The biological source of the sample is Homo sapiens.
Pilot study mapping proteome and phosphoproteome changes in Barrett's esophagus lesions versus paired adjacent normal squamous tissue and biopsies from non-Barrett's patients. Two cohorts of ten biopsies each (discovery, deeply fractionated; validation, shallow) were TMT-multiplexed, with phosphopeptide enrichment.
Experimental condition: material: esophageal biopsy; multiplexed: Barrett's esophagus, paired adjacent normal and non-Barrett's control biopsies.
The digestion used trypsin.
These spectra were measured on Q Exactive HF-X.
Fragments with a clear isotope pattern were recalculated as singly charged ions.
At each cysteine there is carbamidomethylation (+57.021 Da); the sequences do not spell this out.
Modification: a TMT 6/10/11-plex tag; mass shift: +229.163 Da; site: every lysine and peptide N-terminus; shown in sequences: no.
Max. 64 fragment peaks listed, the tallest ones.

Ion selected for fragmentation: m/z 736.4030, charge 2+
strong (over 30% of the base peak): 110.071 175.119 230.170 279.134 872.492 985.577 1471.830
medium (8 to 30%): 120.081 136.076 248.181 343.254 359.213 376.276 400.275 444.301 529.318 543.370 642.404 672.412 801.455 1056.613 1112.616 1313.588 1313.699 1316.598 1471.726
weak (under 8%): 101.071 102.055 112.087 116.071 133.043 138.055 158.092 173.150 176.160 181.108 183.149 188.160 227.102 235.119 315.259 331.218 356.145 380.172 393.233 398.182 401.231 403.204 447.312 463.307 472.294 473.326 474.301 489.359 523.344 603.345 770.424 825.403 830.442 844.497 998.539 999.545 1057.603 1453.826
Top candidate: ITVEEALAHPY - secure, 99%
Elemental formula: C65[13C]4H107N14[15N]O20
Monoisotopic mass: 1470.7921 Da
Precursor mass error: -0.5 ppm
Backbone bonds with an ion: 9 of 10
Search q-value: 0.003
Protein match: Mitogen-activated protein kinase 3 (MAPK3, P27361)
Species: Homo sapiens
Precursor neutral mass: 1470.791 Da
Peptide ends: one end was not made by the enzyme
Peaks accounted for:
279.134,y2+
343.254,b1+
444.301,b2+
543.370,b3+
672.412,b4+
801.455,b5+
872.492,b6+
985.577,b7+
1056.613,b8+
398.182,y3-H2O+
315.259,a1+
844.497,a6+
102.055,immonium E
110.071,immonium H
136.076,immonium Y
230.170,cleaved tag